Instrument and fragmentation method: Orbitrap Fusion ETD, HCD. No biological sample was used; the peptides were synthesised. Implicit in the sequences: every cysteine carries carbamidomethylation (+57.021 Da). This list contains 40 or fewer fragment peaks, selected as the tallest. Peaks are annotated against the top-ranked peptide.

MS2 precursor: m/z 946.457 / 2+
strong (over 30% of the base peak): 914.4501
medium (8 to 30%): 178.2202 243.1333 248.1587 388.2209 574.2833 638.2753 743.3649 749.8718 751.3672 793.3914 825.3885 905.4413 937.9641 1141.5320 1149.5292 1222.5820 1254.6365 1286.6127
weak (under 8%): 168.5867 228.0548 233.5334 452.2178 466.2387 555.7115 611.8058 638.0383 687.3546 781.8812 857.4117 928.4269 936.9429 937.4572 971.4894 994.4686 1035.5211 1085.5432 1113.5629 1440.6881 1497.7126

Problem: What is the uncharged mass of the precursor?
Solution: 1890.899 Da, from (m/z − 1.00728) × 2.

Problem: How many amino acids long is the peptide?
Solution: Residue count: 16.

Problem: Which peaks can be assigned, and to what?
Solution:
b2 243.13
y2 248.16
y4-CH4SO 388.22
y4 452.22
y6-CH4SO 574.28
y6 638.28
b6 743.36
y13-CH4SO²⁺ 749.87
y7 751.37
y13²⁺ 781.88
y14-CH4SO²⁺ 793.39
y14²⁺ 825.39
b7 857.41
precursor-CH4SO²⁺ 914.45
precursor-H2O²⁺ 937.46
precursor-NH3²⁺ 937.96
y9-CH4SO 971.49
b8 994.47
y10-CH4SO 1085.54
b9 1141.53
y10 1149.53
y11-CH4SO 1222.58
b10 1254.64
y11 1286.61
b12 1440.69
b13 1497.71

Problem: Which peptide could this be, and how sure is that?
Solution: IESYLHNHFIGEGM[Oxidation]TK - 99%

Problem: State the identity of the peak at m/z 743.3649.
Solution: Peak m/z 743.3649 -> b6: the first 6 residues (IESYLH), charge 1+.

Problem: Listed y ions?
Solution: y2, y4, y6, y7, y10, y11, y13 and y14.

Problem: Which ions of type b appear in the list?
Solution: b2, b6, b7, b8, b9, b10, b12 and b13.